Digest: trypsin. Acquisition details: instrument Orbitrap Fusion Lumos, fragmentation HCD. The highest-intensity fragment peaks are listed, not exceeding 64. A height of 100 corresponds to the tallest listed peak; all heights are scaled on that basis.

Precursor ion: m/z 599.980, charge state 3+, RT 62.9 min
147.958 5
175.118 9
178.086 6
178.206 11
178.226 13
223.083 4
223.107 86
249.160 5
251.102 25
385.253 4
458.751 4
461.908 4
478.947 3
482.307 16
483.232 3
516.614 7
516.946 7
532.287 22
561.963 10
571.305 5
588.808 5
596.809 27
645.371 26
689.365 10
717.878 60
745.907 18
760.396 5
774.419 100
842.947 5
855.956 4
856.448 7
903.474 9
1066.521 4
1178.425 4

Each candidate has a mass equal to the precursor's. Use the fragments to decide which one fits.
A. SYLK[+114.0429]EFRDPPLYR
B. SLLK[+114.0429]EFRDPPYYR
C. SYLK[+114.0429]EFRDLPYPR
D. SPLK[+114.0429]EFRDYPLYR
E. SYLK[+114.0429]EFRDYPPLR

SYLK[+114.0429]EFRDYPPLR, labeled E. b and y ions with a match: 10 for A, 2 for B, 10 for C, 2 for D and 12 for E.

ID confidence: near certain
Interpreted peaks: y1 175.118 | a2 223.107 | b2 251.102 | y3 385.253 | y7^2 458.751 | y4 482.307 | y11^3 516.614 | y11^3 iso1 516.946 | y8^2 532.287 | y9^2 596.809 | y5 645.371 | y10^2 717.878 | y6 760.396 | y11^2 774.419 | y12^2 855.956